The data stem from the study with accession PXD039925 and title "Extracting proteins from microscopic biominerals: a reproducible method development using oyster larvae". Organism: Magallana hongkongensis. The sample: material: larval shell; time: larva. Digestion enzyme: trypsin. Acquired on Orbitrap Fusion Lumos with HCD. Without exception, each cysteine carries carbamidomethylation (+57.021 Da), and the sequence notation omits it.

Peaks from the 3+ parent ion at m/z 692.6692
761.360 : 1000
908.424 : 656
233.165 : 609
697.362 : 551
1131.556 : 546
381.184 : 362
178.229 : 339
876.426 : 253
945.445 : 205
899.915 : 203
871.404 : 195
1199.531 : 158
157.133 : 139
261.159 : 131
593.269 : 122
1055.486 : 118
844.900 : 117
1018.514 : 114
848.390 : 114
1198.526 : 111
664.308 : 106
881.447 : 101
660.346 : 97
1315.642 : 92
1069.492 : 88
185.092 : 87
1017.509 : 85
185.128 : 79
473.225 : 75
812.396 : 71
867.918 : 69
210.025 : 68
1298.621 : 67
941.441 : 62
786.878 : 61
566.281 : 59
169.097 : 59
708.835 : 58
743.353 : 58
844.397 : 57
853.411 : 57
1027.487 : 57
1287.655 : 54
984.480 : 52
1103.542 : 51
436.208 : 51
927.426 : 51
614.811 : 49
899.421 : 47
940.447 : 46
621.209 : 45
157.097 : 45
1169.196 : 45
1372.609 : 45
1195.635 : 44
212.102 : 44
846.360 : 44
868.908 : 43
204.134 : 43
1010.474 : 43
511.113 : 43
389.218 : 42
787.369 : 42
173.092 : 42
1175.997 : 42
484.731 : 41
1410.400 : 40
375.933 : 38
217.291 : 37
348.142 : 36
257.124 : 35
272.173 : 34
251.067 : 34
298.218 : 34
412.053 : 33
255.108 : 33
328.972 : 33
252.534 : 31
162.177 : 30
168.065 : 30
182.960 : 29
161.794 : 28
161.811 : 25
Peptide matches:
1. FIQDRPPYNPSPASSM(ox)PR [99%]
Matched intensity: 67%
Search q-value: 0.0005
Order not shown by the fragments: F1-I2, P6-Y8, S14-M16, P17-R18
Assigned peaks: internal PS-CO 157.097, internal PA 169.097, internal PS 185.092, internal NP 212.102, a(2)+ 233.165, b(2)+ 261.159, y(2)+ 272.173, y(7)++ 381.184, b(3)+ 389.218, y(9)++ 473.225, b(9)++ 566.281, y(5)+ 593.269, b(10)++ 614.811, b(5)+ 660.346, y(6)+ 664.308, y(7)-CH4SO+ 697.362, y(13)++ 708.835, y(7)-H2O+ 743.353, y(7)+ 761.360, y(14)++ 786.878, y(15)-CH4SO++ 812.396, y(15)++ 844.397, y(8)+ 848.390, y(16)-CH4SO++ 876.426, y(9)-CH4SO+ 881.447, y(16)-H2O++ 899.421, y(16)-NH3++ 899.915, y(16)++ 908.424, y(9)-H2O+ 927.426, y(9)+ 945.445, b(8)+ 1017.509, b(9)+ 1131.556, a(11)+ 1287.655, b(11)-NH3+ 1298.621, b(11)+ 1315.642